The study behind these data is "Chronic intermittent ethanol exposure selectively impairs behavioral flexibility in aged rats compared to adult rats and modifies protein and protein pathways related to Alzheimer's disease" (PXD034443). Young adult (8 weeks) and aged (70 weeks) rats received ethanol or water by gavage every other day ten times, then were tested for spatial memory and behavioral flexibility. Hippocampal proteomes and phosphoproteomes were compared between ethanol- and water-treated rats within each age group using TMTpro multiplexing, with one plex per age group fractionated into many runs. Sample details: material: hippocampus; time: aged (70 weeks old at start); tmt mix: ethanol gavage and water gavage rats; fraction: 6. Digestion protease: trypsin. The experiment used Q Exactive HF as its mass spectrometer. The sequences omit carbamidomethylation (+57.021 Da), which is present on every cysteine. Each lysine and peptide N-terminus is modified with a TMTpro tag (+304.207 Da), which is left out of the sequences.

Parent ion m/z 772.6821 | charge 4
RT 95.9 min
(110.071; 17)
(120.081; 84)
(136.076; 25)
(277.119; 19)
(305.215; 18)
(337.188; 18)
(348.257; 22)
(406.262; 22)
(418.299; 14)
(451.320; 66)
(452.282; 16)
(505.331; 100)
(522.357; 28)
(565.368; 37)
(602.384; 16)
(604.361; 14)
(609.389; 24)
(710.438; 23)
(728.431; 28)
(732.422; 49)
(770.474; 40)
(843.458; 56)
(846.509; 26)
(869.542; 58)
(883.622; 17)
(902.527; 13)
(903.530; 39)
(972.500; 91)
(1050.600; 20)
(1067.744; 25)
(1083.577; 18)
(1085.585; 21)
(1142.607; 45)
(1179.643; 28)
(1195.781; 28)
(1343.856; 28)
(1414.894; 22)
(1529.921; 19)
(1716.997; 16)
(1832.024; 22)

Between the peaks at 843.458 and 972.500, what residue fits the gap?
The gap comes to 129.042. The residue that fits is glutamate (E), residue mass 129.043.

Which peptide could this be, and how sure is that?
- FLYDELGLDSTDAFEALKK - 99%

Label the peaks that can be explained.
120.08	F immonium
136.08	Y immonium
277.12	int. FE
305.22	tag ion
451.32	y1
452.28	b1
565.37	b2
728.43	b3
843.46	b4
883.62	y2
972.50	b5
1067.74	y4
1085.59	b6
1142.61	b7
1343.86	y6
1414.89	y7
1529.92	y8
Likely interfering peptide: LGEQLGFEFFETSAK/3 at m/z 771.09, with y2 522.36, b3 604.36, y3 609.39, y4 710.44, b4 732.42, b6 902.53